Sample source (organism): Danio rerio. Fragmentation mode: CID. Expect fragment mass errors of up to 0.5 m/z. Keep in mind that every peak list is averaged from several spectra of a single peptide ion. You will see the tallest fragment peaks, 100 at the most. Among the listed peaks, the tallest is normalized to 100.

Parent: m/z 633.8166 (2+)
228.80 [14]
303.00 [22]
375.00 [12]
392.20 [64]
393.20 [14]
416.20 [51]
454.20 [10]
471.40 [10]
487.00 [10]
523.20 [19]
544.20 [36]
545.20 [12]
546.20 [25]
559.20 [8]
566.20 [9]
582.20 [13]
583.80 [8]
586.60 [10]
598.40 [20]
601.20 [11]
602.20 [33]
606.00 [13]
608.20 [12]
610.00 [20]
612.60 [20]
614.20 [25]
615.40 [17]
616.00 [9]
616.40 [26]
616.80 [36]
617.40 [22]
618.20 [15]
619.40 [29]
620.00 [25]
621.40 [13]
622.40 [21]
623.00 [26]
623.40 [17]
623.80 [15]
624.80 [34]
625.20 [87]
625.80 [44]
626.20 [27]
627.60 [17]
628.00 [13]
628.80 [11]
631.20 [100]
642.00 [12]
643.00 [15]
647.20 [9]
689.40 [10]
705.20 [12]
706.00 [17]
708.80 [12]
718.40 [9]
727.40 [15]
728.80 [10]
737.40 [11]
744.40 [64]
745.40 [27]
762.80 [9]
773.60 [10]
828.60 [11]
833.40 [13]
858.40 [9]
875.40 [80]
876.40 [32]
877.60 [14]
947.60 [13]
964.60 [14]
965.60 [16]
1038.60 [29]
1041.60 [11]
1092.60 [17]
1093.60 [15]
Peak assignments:
303.00  y2
416.20  y3
544.20  y4
631.20  y5
744.40  y6
875.40  y7
1038.60  y8
392.20  b3
523.20  b4
1092.60  b9
858.40  y7-NH3
375.00  b3-NH3
705.20  b6-H2O
625.20  parent-H2O++
625.80  parent-NH3++
393.20  b3 13C
545.20  y4 13C
745.40  y6 13C
876.40  y7 13C
Interpretation: NNYMLSQLQR
Estimated probability: 0.99
Chemical formula: C53H87N17O17S
Calculated mass: 1265.6187 Da
Share of listed intensity explained: 45%
Bonds covered: 8 of 9
Order taken from the database: none